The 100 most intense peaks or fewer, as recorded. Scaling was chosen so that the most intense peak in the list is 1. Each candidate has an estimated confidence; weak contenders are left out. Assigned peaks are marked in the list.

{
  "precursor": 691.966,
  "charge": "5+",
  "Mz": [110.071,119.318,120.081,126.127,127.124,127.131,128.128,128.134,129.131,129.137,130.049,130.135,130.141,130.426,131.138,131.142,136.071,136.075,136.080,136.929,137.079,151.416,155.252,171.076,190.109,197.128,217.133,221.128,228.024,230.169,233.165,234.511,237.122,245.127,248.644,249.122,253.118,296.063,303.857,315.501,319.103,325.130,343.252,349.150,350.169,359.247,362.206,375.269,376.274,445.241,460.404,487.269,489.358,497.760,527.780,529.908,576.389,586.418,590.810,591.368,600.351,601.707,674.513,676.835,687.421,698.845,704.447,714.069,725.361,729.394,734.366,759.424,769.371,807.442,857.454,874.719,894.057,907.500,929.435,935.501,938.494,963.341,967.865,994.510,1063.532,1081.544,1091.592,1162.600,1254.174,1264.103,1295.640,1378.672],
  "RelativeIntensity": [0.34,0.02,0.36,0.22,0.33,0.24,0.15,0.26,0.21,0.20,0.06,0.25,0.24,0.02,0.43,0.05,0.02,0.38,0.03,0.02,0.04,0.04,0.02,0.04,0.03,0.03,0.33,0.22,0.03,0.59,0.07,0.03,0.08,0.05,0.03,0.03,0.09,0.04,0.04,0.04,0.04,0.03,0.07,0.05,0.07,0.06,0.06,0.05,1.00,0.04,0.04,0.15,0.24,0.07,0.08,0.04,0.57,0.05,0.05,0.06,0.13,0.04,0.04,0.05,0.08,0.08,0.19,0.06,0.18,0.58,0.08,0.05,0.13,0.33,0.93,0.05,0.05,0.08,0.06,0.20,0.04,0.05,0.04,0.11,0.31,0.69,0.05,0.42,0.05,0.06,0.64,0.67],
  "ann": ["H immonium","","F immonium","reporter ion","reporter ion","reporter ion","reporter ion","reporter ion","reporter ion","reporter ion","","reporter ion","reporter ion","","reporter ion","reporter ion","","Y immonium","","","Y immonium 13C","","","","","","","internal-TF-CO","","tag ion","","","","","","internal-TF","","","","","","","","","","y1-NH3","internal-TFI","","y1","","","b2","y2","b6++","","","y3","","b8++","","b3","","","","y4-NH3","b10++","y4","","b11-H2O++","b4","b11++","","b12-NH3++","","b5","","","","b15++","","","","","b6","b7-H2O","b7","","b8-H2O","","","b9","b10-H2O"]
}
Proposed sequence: (tmt)-QELEQHSVDTASTSDAVTFITYVQSLK(tmt)
ID confidence: confident, 99%
Lower-ranked matches: none
PTMs: a TMT 6/10/11-plex tag on the N-terminus and a TMT 6/10/11-plex tag on K27
Formula: C146[13C]8H245N35[15N]2O52
Matched intensity: 80%
Species: Homo sapiens
Precursor neutral mass: 3454.794 Da

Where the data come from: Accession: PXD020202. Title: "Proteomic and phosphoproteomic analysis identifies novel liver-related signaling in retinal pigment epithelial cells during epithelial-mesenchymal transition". The sample material stems from Homo sapiens. Cleaved with trypsin. Measured on Q Exactive. Processing: isotope clusters collapsed and converted to charge 1; other peaks left as measured.